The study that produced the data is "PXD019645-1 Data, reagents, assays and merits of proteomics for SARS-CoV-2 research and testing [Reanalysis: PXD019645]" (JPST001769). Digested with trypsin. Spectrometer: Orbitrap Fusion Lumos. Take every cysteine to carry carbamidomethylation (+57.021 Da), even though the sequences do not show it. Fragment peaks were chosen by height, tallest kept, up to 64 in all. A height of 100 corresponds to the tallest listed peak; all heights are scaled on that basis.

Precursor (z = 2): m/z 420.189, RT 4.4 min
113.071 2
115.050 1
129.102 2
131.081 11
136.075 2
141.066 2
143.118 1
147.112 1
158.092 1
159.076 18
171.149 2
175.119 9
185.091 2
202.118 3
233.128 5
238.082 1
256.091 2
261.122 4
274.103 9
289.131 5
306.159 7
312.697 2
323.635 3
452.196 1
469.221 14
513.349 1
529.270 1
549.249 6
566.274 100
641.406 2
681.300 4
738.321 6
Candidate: TGDPYMR (prob. 99%)
Modifications: none | Molecular formula: C35H54N10O12S | Calculated monoisotopic mass: 838.3643 Da | Matched intensity: 90% | Bond coverage: 6 of 6 | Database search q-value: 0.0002 | Order taken from the database: none
Peak assignments:
ion	m/z
y1	175.12
y2	306.16
y3	469.22
y4	566.27
y5	681.30
y6	738.32
b2	159.08
b3	274.10
y1-17	158.09
y2-17	289.13
y3-17	452.20
y4-17	549.25
b2-18	141.07
b3-18	256.09
a2	131.08
internal PY-28	233.13
internal PY	261.12
Imm-Y	136.08